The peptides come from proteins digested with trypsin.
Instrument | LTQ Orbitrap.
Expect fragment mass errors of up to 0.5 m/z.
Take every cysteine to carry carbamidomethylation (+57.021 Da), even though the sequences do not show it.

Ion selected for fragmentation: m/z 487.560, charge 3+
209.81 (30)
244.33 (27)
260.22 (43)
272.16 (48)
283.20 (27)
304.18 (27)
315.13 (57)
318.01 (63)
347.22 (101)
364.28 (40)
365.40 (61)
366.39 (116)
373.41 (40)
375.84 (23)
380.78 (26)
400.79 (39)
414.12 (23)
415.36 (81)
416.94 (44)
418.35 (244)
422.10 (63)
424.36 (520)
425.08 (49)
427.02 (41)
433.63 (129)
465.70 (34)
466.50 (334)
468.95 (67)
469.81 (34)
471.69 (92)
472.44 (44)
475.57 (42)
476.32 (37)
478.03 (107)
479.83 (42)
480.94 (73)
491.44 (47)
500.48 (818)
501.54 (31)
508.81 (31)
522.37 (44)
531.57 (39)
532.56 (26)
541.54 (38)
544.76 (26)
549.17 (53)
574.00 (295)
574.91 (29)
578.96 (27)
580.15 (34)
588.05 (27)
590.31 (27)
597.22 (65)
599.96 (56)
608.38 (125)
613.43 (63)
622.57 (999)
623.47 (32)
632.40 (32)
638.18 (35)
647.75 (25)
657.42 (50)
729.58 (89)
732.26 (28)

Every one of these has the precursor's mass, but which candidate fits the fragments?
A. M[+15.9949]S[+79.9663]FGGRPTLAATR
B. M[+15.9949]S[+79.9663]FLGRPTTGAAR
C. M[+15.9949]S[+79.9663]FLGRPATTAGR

Choice A, M[+15.9949]S[+79.9663]FGGRPTLAATR. A count of matched b and y ions gives 17 for A, 9 for B and 8 for C.

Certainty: 99%
Peak labels: 500.48 [y10^2], 574.00 [y11^2], 418.35 [y4], 608.38 [y12-98^2], 366.39 [b7-98^2], 347.22 [y3], 471.69 [y9^2], 729.58 [y7], 415.36 [b7^2], 315.13 [b2], 416.94 [b8-98^2], 364.28 [b3-98], 632.40 [y6], 508.81 [b10-98^2], 732.26 [b6]